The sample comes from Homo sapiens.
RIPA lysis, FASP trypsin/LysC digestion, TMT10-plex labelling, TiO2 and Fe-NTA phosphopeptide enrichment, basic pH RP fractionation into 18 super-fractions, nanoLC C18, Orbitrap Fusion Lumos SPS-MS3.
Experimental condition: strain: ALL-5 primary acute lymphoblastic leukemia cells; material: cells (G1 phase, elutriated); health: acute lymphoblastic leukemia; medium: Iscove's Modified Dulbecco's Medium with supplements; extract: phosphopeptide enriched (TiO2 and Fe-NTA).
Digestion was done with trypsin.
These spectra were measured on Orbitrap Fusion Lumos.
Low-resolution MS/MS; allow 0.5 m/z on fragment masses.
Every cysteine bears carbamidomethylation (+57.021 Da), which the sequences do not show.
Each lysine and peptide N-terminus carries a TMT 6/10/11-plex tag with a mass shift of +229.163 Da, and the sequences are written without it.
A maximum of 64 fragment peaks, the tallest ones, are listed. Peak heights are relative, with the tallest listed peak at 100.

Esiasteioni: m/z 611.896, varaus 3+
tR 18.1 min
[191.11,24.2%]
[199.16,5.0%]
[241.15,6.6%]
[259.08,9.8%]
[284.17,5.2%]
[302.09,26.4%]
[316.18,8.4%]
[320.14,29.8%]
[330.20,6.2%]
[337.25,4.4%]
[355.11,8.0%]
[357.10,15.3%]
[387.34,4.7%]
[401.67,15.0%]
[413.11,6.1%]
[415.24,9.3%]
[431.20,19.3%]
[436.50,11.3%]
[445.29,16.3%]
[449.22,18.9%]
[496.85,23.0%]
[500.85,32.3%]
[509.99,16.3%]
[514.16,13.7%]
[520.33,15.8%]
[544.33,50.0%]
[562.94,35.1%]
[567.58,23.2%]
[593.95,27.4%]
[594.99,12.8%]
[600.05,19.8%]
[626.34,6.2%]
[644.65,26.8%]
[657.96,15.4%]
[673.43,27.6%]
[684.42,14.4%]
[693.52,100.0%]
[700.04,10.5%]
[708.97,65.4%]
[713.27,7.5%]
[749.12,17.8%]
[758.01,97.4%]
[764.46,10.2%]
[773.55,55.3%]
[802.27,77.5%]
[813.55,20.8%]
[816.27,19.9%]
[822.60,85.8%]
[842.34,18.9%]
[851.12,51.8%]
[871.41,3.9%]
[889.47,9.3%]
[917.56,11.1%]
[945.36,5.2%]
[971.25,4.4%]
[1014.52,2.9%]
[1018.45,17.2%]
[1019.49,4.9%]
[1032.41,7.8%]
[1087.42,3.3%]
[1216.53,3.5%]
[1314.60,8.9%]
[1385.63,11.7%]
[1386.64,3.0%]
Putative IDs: {"NAEEESES[+79.9663]EAEEGD": "98%"}
Mods: phosphorylation on S8; Elemental formula: C65[13C]4H106N16[15N]O39P; Calculated monoisotopic mass: 1832.6676 Da; Protein: eIF5-mimic protein 2 (BZW1, Q7L1Q6); Precursor neutral mass: 1832.666 Da
Peak identities: 693.52 -> b10(2+), 758.01 -> b11(2+), 822.60 -> b12(2+), 802.27 -> b5 or b13-98(2+), 708.97 -> b11-98(2+), 773.55 -> b12-98(2+), 851.12 -> b13(2+), 544.33 -> b3, 500.85 -> b7-18(2+), 320.14 -> y3, 673.43 -> b4, 644.65 -> b10-98(2+), 302.09 -> y3-18, 191.11 -> y2, 813.55 -> b12-18(2+), 816.27 -> y7, 431.20 -> y4-18, 449.22 -> y4, 1018.45 -> b7, 445.29 -> b6(2+), 509.99 -> b7(2+), 520.33 -> y5, 657.96 -> b9(2+), 684.42 -> b10-18(2+), 1385.63 -> b10, 889.47 -> b6, 415.24 -> b2, 1314.60 -> b9, 1032.41 -> y9, 945.36 -> y8, 1019.49 -> b7 iso1, 387.34 -> a2, 337.25 -> b4(2+), 871.41 -> b6-18, 1216.53 -> b9-98, 1087.42 -> b8-98, 1386.64 -> b10 iso1